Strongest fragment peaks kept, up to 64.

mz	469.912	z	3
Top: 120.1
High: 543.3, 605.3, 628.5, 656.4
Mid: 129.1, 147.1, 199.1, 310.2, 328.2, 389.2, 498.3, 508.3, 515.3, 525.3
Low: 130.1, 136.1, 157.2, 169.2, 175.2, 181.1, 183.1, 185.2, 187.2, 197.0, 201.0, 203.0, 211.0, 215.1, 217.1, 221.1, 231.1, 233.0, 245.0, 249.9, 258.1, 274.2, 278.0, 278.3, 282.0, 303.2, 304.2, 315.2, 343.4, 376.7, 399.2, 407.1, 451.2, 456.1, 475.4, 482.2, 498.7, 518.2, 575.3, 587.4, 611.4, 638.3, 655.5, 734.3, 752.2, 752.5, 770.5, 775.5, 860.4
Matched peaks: 147.1 -> y1+ +K, 278.0 -> y2+ +M, 407.1 -> y3+ +E, 508.3 -> y4+ +T, 605.3 -> y5+ +P, 752.5 -> y6+ +F, 376.7 -> y6++, 543.3 -> b5+, 656.4 -> b6+ +I, 389.2 -> y3-H2O+, 587.4 -> y5-H2O+, 525.3 -> b5-H2O+, 315.2 -> a3+, 515.3 -> a5+, 129.1 -> a1+ or y1-H2O+, 120.1 -> F immonium
First choice: RGELSIFPTEMK
Match confidence: confident, 99%
Modified residues: none; Elemental formula: C62H102N16O19S; Monoisotopic mass: 1406.7228 Da; Share of listed intensity explained: 53%; Residues the ladder does not order: R1-S5

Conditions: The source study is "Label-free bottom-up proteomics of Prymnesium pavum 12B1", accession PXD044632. This sample is of Prymnesium parvum origin. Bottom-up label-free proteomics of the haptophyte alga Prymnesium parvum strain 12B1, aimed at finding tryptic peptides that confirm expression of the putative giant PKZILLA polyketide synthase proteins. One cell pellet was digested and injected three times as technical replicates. Conditions of this sample: strain: 12B1; material: lyophilized cell pellet; extract: tryptic peptides (urea/SDS lysate). Peptides were generated by digestion with trypsin. For these measurements the instrument was Orbitrap Fusion and fragmentation was done by HCD. Fragments were measured at unit resolution, so match them within 0.5 m/z.